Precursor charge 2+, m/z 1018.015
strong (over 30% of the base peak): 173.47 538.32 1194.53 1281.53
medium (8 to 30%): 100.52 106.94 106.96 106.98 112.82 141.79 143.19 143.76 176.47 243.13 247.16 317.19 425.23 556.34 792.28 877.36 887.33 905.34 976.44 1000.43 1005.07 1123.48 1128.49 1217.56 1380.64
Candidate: ELIVTVVSAM[+15.9949]GEEC[+57.0215]ALAAR - 90%
Modifications: oxidation on M10 and carbamidomethylation on C14; Chemical formula: C85H147N23O30S2; Cleavages seen: 8 of 18; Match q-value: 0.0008; From protein: Eukaryotic translation initiation factor 5A (tif51, B6K1S7); Protein positions: 133-151; Stretches of unproven order: E1-L2, I3-T5, G11-L16, A17-R19
Assigned peaks: {"243.13": "b2", "317.19": "y3", "538.32": "b5-18", "556.34": "b5", "976.44": "y9", "1123.48": "y10", "1194.53": "y11", "1217.56": "y12-64", "1281.53": "y12", "1380.64": "y13"}

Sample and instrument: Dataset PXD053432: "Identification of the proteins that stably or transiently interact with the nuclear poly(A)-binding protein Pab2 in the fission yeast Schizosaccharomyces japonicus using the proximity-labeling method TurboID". The sample analysed here came from Schizosaccharomyces japonicus. Digestion enzyme: trypsin. The instrument in this experiment was Orbitrap Fusion; ions were fragmented by HCD.